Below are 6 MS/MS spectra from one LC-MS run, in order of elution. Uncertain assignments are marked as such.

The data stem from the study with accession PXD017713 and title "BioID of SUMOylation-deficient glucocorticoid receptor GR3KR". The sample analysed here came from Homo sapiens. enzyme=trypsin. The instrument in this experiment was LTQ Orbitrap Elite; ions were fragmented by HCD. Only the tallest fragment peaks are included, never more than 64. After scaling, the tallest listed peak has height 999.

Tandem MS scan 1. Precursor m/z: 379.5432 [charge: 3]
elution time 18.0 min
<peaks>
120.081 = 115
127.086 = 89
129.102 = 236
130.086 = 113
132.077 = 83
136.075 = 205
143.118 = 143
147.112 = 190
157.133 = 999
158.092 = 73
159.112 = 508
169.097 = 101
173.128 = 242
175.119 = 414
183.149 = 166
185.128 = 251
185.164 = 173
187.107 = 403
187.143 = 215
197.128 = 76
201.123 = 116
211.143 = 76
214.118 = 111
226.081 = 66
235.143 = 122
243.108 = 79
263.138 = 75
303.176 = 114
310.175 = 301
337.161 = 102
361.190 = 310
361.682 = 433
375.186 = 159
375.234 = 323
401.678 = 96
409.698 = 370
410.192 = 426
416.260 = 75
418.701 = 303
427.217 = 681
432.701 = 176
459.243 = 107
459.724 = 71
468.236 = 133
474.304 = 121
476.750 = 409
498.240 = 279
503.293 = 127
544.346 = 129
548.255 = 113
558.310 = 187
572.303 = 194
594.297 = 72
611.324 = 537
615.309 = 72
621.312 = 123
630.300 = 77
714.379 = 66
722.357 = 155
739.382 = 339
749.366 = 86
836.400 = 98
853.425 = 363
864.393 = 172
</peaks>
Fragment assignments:
mz,ion
175.119,y1+ +R
498.240,y3+ +H[+57.0215]E
611.324,y4+ +L
739.382,y5+ +Q
853.425,y6+ +N
427.217,y6++
476.750,y7++ +V
185.128,b2+ +AL
158.092,y1-NH3+
594.297,y4-NH3+
722.357,y5-NH3+
361.190,y5-H2O++
361.682,y5-NH3++
836.400,y6-NH3+
418.701,y6-NH3++
468.236,y7-NH3++
157.133,a2+
214.118,internal VN
243.108,internal NQ
Ranked matches: {"ALVNQLH[+57.0215]ER": 0.40, "ALVNQLHE[+57.0215]R": 0.30, "other": 0.30}

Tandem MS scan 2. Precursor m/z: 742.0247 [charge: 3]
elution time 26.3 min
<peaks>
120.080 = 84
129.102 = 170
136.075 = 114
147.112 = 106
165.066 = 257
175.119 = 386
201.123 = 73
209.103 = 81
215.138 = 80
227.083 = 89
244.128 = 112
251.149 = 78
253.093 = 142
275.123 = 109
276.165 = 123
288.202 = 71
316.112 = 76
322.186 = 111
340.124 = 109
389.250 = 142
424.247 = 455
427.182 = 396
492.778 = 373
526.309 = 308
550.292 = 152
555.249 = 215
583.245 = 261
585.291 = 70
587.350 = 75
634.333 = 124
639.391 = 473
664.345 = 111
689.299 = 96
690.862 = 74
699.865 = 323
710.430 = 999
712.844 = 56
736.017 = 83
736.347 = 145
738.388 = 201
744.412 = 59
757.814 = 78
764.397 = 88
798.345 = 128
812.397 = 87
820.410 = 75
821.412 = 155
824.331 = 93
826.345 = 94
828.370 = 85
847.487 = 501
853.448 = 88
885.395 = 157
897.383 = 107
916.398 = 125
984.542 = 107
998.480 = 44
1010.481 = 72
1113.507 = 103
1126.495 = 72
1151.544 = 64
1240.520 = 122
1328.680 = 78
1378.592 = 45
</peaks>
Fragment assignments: none
Ranked matches: no confident match

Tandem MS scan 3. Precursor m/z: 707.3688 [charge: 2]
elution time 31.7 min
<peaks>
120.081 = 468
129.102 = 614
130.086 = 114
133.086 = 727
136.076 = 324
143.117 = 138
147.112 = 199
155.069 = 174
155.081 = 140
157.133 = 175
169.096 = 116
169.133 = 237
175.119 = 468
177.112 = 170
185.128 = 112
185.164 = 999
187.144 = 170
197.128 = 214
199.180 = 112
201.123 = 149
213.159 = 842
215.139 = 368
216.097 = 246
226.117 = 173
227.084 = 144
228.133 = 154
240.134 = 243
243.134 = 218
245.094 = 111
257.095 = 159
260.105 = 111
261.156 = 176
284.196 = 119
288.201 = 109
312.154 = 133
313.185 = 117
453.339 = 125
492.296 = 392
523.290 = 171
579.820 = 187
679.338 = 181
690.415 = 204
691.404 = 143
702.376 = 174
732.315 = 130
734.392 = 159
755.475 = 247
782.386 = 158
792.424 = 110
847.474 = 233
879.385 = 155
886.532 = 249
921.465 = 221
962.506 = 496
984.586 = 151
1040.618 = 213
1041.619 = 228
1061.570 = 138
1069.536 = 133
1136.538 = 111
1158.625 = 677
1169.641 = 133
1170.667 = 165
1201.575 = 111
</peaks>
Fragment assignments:
mz,ion
147.112,y1+ +K
261.156,y2+ +N
523.290,y4+ +YV
782.386,y6+ +C[+57.0215]V
1069.536,y9+ +STV
213.159,b2+ +IV
129.102,y1-H2O+
130.086,y1-NH3+
185.164,a2+
136.076,immonium Y
Ranked matches: {"IVMSTVC[+57.0215]VYVNK picked at isotope +1": 0.85, "other": 0.15}

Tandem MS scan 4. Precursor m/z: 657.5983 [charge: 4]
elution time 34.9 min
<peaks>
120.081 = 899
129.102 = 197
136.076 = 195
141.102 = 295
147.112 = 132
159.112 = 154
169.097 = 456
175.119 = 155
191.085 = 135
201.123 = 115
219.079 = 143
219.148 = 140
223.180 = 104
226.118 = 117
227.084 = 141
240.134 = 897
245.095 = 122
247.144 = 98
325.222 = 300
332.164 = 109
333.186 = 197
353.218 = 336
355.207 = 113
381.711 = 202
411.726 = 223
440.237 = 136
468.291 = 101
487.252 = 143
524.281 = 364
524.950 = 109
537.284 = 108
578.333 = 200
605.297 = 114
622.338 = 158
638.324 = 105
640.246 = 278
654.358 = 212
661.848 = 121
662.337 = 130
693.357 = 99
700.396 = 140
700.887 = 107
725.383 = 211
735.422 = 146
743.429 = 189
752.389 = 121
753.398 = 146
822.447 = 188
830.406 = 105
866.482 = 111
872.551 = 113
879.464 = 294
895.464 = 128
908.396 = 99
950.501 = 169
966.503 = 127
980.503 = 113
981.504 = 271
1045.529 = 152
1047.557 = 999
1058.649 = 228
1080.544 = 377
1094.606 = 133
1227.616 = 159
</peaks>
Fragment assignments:
mz,ion
147.112,y1+ +K
355.207,y3+ +HA
468.291,y4+ +L
654.358,y6+ +GE
725.383,y7+ +A
822.447,y8+ +P
411.726,y8++
879.464,y9+ +G
440.237,y9++
950.501,y10+ +A
1047.557,y11+ +P
524.281,y11++
700.396,y15++
537.284,b6+
638.324,b7+ +T
895.464,b10+ +SLG
966.503,b11+ +A
1080.544,b13+ +GG
1227.616,b14+ +F
129.102,y1-H2O+
201.123,y2-NH3+
605.297,b14-H2O++
141.102,internal PA-CO
169.097,internal PA
226.118,internal PAG
240.134,internal PAA
353.218,internal PAAL
120.081,immonium F
Ranked matches: {"AGSLAHTSLGAGGFPAALPAGPAGELHAK picked at isotope +1": 0.99}

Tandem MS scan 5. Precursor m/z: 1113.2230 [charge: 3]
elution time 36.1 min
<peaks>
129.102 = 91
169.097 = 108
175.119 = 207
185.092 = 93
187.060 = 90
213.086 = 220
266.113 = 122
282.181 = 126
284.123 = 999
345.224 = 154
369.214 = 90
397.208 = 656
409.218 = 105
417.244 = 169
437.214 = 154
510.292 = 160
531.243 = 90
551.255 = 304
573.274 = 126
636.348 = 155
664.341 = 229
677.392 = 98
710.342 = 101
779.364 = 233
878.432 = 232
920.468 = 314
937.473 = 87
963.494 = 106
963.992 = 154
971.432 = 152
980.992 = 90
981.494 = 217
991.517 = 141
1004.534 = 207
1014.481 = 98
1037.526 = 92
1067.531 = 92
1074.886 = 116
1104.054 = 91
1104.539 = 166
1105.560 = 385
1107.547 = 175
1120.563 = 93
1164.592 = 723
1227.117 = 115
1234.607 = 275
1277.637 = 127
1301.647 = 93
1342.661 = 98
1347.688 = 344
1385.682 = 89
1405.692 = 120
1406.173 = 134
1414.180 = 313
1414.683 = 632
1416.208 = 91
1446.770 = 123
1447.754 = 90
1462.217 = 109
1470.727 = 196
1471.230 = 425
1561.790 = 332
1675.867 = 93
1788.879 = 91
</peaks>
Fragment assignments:
mz,ion
175.119,y1+ +R
573.274,y5+
920.468,y8+ +PLH
1067.531,y9+ +F
1164.592,y10+ +P
1301.647,y11+ +H
937.473,y16++
980.992,y17++ +S
1037.526,y18++ +I
1227.117,y22++
1277.637,y23++ +T
1385.682,y25++ +SE
1414.180,y26++ +G
1470.727,y27++ +I
213.086,b2+ +DP
284.123,b3+ +A
397.208,b4+ +L
510.292,b5+ +I
1462.217,y27-NH3++
266.113,b3-H2O+
185.092,a2+
369.214,a4+
169.097,internal PA
282.181,internal PAL
981.494,y17++ iso1
1414.683,y26++ iso1
1471.230,y27++ iso1
Ranked matches: {"DPALIGSETGANHISPFLSQHPFPLHSSSHR picked at isotope +1": 0.99}

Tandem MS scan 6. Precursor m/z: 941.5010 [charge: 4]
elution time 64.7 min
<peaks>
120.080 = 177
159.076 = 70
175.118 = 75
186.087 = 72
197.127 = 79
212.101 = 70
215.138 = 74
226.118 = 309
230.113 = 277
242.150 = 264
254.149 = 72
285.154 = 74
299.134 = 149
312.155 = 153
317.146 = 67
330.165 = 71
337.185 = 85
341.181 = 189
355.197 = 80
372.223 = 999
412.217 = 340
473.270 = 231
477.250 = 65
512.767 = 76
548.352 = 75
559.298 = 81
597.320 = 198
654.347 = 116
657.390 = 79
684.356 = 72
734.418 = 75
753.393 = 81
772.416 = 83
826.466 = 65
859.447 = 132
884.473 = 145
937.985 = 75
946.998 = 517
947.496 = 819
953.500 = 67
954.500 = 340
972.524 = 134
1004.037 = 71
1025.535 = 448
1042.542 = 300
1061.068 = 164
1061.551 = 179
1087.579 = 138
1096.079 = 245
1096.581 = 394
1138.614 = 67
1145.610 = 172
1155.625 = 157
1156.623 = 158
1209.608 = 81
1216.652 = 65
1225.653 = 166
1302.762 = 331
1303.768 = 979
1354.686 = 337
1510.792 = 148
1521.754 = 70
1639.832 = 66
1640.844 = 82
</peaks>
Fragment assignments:
mz,ion
372.223,y3+ +PQK
473.270,y4+ +T
657.390,y6+ +AL
772.416,y7+ +D
859.447,y8+ +S
972.524,y9+ +L
1216.652,y11+ +ML
946.998,y17++
1096.079,y20++ +ANL
1145.610,y21++ +V
215.138,b2+ +LT
330.165,b3+ +D
597.320,b6+ +PGL
684.356,b7+ +S
884.473,b9+ +SL
1042.542,b11+ +SA
1155.625,b12+ +L
355.197,y3-NH3+
937.985,y17-H2O++
197.127,b2-H2O+
312.155,b3-H2O+
953.500,b10-H2O+
285.154,internal VAN
299.134,internal STQ-H2O
317.146,internal STQ
412.217,internal PNTV
947.496,y17++ iso1
954.500,b10-H2O+ iso1
1096.581,y20++ iso1
1156.623,b12+ iso1
Ranked matches: {"LTDPGLSSLSALSTQVANLPNTVQHMLLSDALTPQK picked at isotope +2": 0.90}